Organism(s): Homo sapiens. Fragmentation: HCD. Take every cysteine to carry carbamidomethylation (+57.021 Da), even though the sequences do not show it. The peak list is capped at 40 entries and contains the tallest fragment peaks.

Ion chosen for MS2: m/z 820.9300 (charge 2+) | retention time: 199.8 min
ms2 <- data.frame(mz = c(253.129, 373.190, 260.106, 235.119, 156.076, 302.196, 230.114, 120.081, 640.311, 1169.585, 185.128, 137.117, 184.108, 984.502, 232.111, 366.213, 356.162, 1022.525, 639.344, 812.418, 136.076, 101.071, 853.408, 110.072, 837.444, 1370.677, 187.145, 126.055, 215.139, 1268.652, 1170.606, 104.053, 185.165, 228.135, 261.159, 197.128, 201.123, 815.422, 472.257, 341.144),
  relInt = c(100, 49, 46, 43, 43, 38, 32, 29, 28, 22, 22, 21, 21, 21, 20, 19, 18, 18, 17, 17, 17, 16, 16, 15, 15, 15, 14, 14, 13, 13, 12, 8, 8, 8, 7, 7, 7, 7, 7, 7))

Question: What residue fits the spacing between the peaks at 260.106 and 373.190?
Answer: Spacing 113.084 -> leucine or isoleucine (L/I), residue mass 113.084.

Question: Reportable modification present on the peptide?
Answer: No.

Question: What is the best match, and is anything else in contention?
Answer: QMLVNAFTEQILPH 99%

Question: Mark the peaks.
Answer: 101.071 [a1+], 104.053 [imm(M)], 110.072 [imm(H)], 120.081 [imm(F)], 156.076 [y1+], 232.111 [a2+], 235.119 [y2-H2O+], 253.129 [y2+], 260.106 [b2+], 356.162 [b3-NH3+], 366.213 [y3+], 373.190 [b3+], 472.257 [b4+], 640.311 [b6-NH3+], 812.418 [p-NH3++], 837.444 [y7+], 1169.585 [y10+], 1268.652 [y11+]

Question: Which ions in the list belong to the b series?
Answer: b2, b3 and b4.

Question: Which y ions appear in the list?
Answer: y1, y2, y3, y7, y10 and y11.

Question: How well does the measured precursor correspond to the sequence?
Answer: The calculated m/z comes out at 820.9269, for an error of +3.8 ppm.

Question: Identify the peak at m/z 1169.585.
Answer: mz=1169.585; ion=y10+; description=the last 10 residues (NAFTEQILPH), charge 1+